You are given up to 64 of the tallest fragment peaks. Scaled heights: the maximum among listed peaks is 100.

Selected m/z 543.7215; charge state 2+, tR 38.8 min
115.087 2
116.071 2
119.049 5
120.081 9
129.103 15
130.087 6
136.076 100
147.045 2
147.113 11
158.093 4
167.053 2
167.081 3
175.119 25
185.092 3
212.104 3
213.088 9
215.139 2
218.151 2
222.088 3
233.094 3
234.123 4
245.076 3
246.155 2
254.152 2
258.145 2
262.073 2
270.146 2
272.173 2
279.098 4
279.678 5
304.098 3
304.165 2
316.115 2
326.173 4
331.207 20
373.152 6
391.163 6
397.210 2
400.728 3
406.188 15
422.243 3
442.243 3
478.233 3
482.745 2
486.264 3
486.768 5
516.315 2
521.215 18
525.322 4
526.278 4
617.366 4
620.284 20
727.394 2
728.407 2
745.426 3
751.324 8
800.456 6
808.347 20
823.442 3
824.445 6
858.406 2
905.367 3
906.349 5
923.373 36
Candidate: YN[Deamidated]GMVDC[Carbamidomethyl]AR - 99%
Modifications: deamidation on N2 and carbamidomethylation on C7 | Mass error: +1.3 ppm | Explained intensity: 56% | Bond coverage: 8 of 8 | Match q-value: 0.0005 | From protein: Congested-like trachea protein (101742633, A0A8R1WID0) | Location: 147-155 | Order taken from the database: none
What each peak is: 136.076 (imm(Y)); 158.093 (y1-NH3); 175.119 (y1); 246.155 (y2); 262.073 (b2-NH3); 279.098 (b2); 304.098 (N[Deamidated]GM internal); 406.188 (y3); 521.215 (y4); 620.284 (y5); 751.324 (y6); 808.347 (y7); 905.367 (y8-H2O); 906.349 (y8-NH3); 923.373 (y8)

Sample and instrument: The sample was taken from Bombyx mori. Experimental condition: material: whole animal; time: pupa, day 3 post-pupation; stage: pupa. Peptides were produced with trypsin as the protease. MS2 spectra: HCD, acquired on Orbitrap Exploris 480.